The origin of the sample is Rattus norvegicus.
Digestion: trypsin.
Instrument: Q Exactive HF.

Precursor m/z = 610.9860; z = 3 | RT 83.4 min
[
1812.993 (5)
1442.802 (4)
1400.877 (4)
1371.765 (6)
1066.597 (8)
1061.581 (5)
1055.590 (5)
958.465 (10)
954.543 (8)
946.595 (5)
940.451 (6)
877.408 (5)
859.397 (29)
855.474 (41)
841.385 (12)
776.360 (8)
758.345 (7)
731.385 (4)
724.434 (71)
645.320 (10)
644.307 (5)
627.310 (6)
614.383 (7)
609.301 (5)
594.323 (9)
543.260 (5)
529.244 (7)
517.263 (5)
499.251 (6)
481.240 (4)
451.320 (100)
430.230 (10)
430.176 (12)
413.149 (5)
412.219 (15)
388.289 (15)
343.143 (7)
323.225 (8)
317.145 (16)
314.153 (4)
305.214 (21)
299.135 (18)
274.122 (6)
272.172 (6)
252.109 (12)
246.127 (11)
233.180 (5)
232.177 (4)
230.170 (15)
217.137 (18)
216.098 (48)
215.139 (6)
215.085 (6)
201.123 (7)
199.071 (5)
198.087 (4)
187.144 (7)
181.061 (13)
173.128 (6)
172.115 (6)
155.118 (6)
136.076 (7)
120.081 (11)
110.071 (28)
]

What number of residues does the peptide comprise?
A total of 13 residues.

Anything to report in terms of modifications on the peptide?
Yes, carbamidomethylation on C12 and a TMTpro tag on K13.

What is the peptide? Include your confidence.
SQTLSQMTVMLC(+57.02)K(+304.21)
Confidence: 99%

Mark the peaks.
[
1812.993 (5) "n/a"
1442.802 (4) "n/a"
1400.877 (4) "n/a"
1371.765 (6) "n/a"
1066.597 (8) "n/a"
1061.581 (5) "n/a"
1055.590 (5) "y6"
958.465 (10) "b9-H2O"
954.543 (8) "y5"
946.595 (5) "n/a"
940.451 (6) "n/a"
877.408 (5) "b8"
859.397 (29) "b8-H2O"
855.474 (41) "y4"
841.385 (12) "n/a"
776.360 (8) "b7"
758.345 (7) "b7-H2O"
731.385 (4) "n/a"
724.434 (71) "y3"
645.320 (10) "b6"
644.307 (5) "n/a"
627.310 (6) "b6-H2O"
614.383 (7) "n/a"
609.301 (5) "n/a"
594.323 (9) "y2-NH3"
543.260 (5) "n/a"
529.244 (7) "n/a"
517.263 (5) "b5"
499.251 (6) "b5-H2O"
481.240 (4) "n/a"
451.320 (100) "y1"
430.230 (10) "b4"
430.176 (12) "n/a"
413.149 (5) "n/a"
412.219 (15) "b4-H2O"
388.289 (15) "n/a"
343.143 (7) "n/a"
323.225 (8) "n/a"
317.145 (16) "b3"
314.153 (4) "n/a"
305.214 (21) "tag ion"
299.135 (18) "b3-H2O"
274.122 (6) "internal LC(+57.02)"
272.172 (6) "n/a"
252.109 (12) "n/a"
246.127 (11) "internal LC(+57.02)-CO"
233.180 (5) "n/a"
232.177 (4) "n/a"
230.170 (15) "n/a"
217.137 (18) "n/a"
216.098 (48) "b2"
215.139 (6) "internal TL"
215.085 (6) "n/a"
201.123 (7) "internal LS"
199.071 (5) "b2-NH3"
198.087 (4) "b2-H2O"
187.144 (7) "internal TL-CO"
181.061 (13) "n/a"
173.128 (6) "internal LS-CO"
172.115 (6) "n/a"
155.118 (6) "n/a"
136.076 (7) "n/a"
120.081 (11) "n/a"
110.071 (28) "n/a"
]

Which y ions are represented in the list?
y1, y3, y4, y5 and y6.

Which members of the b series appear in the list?
b2, b3, b4, b5, b6, b7 and b8.

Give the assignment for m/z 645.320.
The ion observed at m/z 645.320 is b6. It represents the first 6 residues (SQTLSQ), charge 1+.